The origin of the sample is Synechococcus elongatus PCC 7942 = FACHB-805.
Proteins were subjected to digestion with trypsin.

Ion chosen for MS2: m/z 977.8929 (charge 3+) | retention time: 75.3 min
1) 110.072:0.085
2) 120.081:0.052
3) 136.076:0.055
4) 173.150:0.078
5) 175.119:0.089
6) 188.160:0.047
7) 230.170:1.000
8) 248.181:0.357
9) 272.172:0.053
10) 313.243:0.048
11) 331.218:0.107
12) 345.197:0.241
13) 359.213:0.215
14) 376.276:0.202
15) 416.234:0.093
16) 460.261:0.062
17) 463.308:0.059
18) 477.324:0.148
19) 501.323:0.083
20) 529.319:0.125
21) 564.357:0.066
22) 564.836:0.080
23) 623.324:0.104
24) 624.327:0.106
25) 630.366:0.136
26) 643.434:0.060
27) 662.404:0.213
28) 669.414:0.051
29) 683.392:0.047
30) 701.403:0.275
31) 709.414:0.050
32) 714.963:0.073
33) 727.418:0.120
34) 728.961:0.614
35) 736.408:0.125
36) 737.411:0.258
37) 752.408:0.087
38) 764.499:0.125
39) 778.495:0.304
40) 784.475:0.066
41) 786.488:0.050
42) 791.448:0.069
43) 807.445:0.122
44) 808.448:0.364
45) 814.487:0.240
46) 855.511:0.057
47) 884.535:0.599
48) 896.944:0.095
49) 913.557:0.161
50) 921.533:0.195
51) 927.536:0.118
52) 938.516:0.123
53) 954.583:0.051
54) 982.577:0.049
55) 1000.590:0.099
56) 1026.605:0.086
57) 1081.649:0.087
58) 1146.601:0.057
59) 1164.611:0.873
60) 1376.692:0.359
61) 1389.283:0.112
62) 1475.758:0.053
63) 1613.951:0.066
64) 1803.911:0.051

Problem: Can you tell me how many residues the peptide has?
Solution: Length: 21 residues.

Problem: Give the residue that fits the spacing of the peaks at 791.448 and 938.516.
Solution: Taking the difference yields 147.068, in agreement with phenylalanine (F), residue mass 147.068.

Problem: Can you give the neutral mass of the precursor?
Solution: 2930.657 Da = 3 × (m/z − 1.00728).

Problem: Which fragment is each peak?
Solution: y1 +K[TMT6plex] = 376.276 | y2 +T = 477.324 | y4 +GQ = 662.404 | y5 +E = 791.448 | y6 +F = 938.516 | y8 +PE = 1164.611 | y10 +PD = 1376.692 | y11 +V = 1475.758 | b1 +[TMT6plex]-E = 359.213 | b2 +G = 416.234 | b3 +L = 529.319 | b4 +T = 630.366 | b5 +A = 701.403 | b6 +I = 814.487 | b7 +V = 913.557 | b8 +S = 1000.590 | b10^2+ +VK[TMT6plex] = 728.961 | b11^2+ +V = 778.495 | b13^2+ +PD = 884.535 | y8-18 = 1146.601 | b5-18 = 683.392 | b8-18 = 982.577 | b9-18 = 1081.649 | a1 = 331.218 | a3 = 501.323 | a6 = 786.488 | internal VSVK[TMT6plex] = 643.434 | internal K[TMT6plex]VPD = 669.414 | immonium F = 120.081 | tag ion = 230.170

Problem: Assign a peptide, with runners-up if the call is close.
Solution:
1. [TMT6plex]-EGLTAIVSVK[TMT6plex]VPDPEFEGQTK[TMT6plex]: 0.99

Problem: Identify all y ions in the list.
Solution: y1, y2, y4, y5, y6, y8, y10 and y11.

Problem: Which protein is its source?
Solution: DNA gyrase subunit B (SEB0035, Q8GIT7), residues 325 to 345; it is shared, with other genes numbering 1.

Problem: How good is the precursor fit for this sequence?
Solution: Error -0.2 ppm vs. calculated m/z 977.8931.